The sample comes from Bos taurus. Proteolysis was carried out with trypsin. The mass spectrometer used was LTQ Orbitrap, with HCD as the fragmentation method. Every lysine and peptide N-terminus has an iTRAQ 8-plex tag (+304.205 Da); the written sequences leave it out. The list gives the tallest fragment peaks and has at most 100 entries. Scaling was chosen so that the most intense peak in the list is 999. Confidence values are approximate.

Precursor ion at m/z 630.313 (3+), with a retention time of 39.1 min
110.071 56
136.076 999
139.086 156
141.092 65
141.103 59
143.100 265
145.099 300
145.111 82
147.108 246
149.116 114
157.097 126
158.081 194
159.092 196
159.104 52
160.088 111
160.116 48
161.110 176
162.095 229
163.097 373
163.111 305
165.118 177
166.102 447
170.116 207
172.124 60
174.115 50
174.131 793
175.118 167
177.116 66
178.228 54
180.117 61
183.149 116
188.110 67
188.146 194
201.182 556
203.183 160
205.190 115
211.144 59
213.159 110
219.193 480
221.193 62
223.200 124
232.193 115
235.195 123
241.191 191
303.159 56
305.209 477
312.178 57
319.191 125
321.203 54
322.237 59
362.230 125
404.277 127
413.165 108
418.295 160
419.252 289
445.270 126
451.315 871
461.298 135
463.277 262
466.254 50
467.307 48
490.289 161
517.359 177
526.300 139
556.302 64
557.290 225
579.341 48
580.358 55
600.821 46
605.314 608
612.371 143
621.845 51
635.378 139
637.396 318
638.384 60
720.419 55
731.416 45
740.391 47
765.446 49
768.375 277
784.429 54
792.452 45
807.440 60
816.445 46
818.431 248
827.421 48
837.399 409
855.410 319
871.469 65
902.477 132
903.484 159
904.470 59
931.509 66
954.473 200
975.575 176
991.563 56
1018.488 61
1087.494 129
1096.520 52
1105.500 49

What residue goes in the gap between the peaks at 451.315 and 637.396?
Observed 186.081, residue mass 186.079, matched to tryptophan (W).

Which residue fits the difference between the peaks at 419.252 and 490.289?
The distance between the peaks is 71.037, which fits the residue mass of alanine (A), 71.037.

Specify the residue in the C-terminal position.
K, that is, lysine.

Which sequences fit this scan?
1. NADYSYSM[Oxidation]WK, probability 99%

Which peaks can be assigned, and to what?
y1 at 451.32, y2 at 637.40, y3 at 784.43, y4 at 871.47, b1 at 419.25, b2 at 490.29, b3 at 605.31, b4 at 768.38, b5 at 855.41, b7 at 1105.50, b5-H2O at 837.40, b7-H2O at 1087.49, immonium Y at 136.08, immonium W at 159.09, cleaved tag at 305.21

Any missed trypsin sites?
Missed cleavages: none.

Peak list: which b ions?
b1, b2, b3, b4, b5 and b7.

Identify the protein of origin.
Complement component 5 (C5, A0A0F6QMJ3), residues 1061 to 1070.

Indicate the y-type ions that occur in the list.
y1, y2, y3 and y4.